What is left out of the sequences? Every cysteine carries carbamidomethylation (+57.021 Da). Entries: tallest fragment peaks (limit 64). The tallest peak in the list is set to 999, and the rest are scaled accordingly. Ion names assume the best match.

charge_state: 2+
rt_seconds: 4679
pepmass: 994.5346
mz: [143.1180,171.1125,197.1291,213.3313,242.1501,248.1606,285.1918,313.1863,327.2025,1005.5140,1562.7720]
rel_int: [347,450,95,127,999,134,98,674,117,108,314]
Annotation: a_2 at 143.1180 | b_2 at 171.1125 | b_3 at 242.1501 | y_2 at 248.1606 | a_4 at 285.1918 | b_4 at 313.1863 | y_9 at 1005.5140 | y_14 at 1562.7720
ID: AVAAISDELLNSAKEVETK, 90%
PTMs: none
Molecular formula: C85H146N22O32
Theoretical neutral mass: 1987.0474 Da
Mass error: +3.7 ppm
Backbone bonds with an ion: 6 of 18
Precursor neutral mass: 1987.055 Da
Stretches of unproven order: A1-V2, S6-L10, N11-E17, T18-K19

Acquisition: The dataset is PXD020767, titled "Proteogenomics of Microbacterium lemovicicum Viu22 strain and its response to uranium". Biological source: Microbacterium sp. LEw-1055. Sample conditions: strain: Viu22. The proteins underwent trypsin digestion. Tandem mass spectra were obtained on Q Exactive HF.